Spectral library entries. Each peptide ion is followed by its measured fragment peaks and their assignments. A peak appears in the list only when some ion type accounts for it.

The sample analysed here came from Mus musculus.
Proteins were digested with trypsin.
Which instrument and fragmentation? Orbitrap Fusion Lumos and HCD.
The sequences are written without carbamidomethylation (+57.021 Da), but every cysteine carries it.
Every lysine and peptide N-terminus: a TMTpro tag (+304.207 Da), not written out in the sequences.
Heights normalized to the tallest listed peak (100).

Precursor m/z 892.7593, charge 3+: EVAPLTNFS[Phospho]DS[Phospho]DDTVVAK
120.081	16	imm(F)
294.181	3	PLT-H2O internal
305.214	14	whole tag
312.192	2	PLT internal
406.261	5	a1
426.234	3	PLTN internal
434.257	19	b1
451.319	42	y1
505.330	7	a2
522.356	67	y2
533.324	37	b2
576.367	6	a3
586.352	3	b3-H2O
604.361	100	b3
621.424	63	y3
701.413	8	b4
720.492	13	y4
786.503	9	a5
814.497	27	b5
821.538	5	y5
897.532	8	b6-H2O
915.544	13	b6
936.566	3	y6
1011.575	5	b7-H2O
1029.587	15	b7
1176.647	4	b8
Match probability: 0.99

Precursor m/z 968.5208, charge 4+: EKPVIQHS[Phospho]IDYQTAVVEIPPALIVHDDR
136.076	16	imm(Y)
175.119	11	y1
282.181	6	PAL internal
290.146	17	y2
305.214	10	whole tag
379.233	6	IPPA internal
434.257	8	b1
492.318	9	PPALI internal
518.283	7	y9++
531.843	6	b4++
566.809	30	y10++
588.386	7	b5++
591.385	7	PPALIV internal
612.668	13	b10+++
613.002	21	b10+++ 13C
641.299	9	y5
652.414	19	b6++
667.022	9	b11+++
709.709	23	b12+++
720.944	11	b7++
728.406	8	y13-H2O++
754.384	8	y6
755.455	9	b8-H3PO4++
767.070	14	b14+++
811.996	6	b9-H3PO4++
812.497	7	b9-H3PO4++ 13C
869.510	12	b10-H3PO4++
918.499	11	b10++
938.504	8	y8
951.040	8	b11-H3PO4++
1000.028	6	b11++
1015.070	7	b12-H3PO4++
1035.557	20	y9
1101.113	6	b14-H3PO4++
1115.591	6	y10-NH3
1132.609	100	y10
1150.644	6	b15-H3PO4++
1245.693	10	y11
1374.737	8	y12
Match probability: 0.99

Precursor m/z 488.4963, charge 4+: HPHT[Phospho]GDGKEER
110.071	18	imm(H)
175.119	22	y1
221.640	6	b1++
304.161	21	y2
305.214	17	whole tag
338.696	5	b3++
380.215	10	b4-H3PO4++
414.278	47	a1
424.251	6	y4-H2O++
442.273	100	b1
461.767	21	y5++
464.003	27	precursor-H3PO4++++
464.254	14	precursor-H3PO4++++ 13C
471.554	7	y9+++
503.905	5	y10+++
547.791	23	y7++
589.310	64	y8-H3PO4++
657.839	18	y9-H3PO4++
706.365	17	y10-H3PO4++
1177.610	4	y8-H3PO4
Match probability: 0.99